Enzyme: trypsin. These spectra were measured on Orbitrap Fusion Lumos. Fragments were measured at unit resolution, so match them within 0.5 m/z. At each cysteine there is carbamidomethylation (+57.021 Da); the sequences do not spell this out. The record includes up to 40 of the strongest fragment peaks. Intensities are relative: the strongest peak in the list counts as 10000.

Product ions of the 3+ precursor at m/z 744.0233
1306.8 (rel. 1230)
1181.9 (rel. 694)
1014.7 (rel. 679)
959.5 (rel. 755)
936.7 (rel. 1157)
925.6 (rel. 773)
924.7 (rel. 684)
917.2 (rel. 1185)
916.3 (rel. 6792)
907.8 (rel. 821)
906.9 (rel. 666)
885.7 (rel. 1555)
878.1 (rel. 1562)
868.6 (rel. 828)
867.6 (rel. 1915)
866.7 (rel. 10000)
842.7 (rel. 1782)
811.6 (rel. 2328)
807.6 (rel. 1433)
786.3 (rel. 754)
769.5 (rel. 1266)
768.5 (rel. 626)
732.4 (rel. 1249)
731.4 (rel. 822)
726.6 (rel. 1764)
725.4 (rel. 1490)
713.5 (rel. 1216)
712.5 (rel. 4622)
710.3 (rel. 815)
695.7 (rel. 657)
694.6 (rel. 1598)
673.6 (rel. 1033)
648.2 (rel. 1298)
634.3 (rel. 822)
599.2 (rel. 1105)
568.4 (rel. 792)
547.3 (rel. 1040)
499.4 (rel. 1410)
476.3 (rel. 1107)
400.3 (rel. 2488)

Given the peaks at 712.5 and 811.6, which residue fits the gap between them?
Difference 99.1, in line with valine (V) (residue mass 99.1).

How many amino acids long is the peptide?
Residues: 19.

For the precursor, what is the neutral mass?
2229.048 Da, the result of (m/z minus 1.00728) times 3.

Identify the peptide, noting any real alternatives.
EDNNLSLVEYELVNVVDEH (99%)

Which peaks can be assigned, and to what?
400.3 is y3, 499.4 is y4, 568.4 is b5-H2O, 673.6 is b6 or y11++, 694.6 is y6-H2O, 695.7 is y6-H2O 13C, 712.5 is y6, 713.5 is y6 13C, 768.5 is b7-H2O, 769.5 is b7-NH3, 811.6 is y7, 866.7 is b15++, 885.7 is b8, 916.3 is b16++, 924.7 is y8, 936.7 is y16++, 1014.7 is b9, 1306.8 is b11